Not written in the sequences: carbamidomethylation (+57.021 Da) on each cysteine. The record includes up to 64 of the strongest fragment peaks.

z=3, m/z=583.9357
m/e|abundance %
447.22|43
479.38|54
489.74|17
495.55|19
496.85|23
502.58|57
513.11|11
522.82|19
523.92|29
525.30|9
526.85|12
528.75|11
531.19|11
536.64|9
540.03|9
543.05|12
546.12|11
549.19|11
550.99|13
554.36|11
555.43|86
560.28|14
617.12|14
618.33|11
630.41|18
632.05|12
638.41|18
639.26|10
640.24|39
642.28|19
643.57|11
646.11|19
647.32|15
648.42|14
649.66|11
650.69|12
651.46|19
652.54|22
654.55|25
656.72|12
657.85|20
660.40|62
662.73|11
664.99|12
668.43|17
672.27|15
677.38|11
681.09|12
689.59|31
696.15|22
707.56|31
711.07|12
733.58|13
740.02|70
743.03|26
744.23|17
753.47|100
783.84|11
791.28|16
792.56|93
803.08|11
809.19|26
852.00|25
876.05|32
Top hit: DEWCIRGGSEIGTNR (99%)
Formula: C71H112N24O26S; Calculated monoisotopic mass: 1748.7900 Da; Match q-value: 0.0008; From protein: ATP-dependent 6-phosphofructokinase (pfk1, O42938); Protein positions: 641-655; Species: Schizosaccharomyces pombe; Order not shown by the fragments: D1-E2, C4-I5, R6-S9, T13-R15
Assignments:
ion	m/z
y(4)	447.22
y(10)^2	523.92
b(9)^2	531.19
y(5)	560.28
b(11)^2	652.54
y(12)^2	660.40
b(12)^2	681.09
y(6)	689.59
y(13)^2	753.47

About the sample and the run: Organism(s): Schizosaccharomyces pombe OY26. Cells lysed in RIPA with protease inhibitors, short in-gel run on 4-12% Bis-Tris gel, reduction/alkylation, in-gel digestion (AspN or GluC, 16 h), C18 StageTip desalting; nanoLC C18 110 min gradient, Orbitrap Elite, top-20 CID in ion trap. Conditions of this sample: strain: oy26; material: whole cell lysate; extract: in-gel digest with AspN. Digestion was done with Asp-N. The spectra come from LTQ Orbitrap Elite, and fragmentation was by CID. The fragment scans are low resolution (about ±0.5 m/z).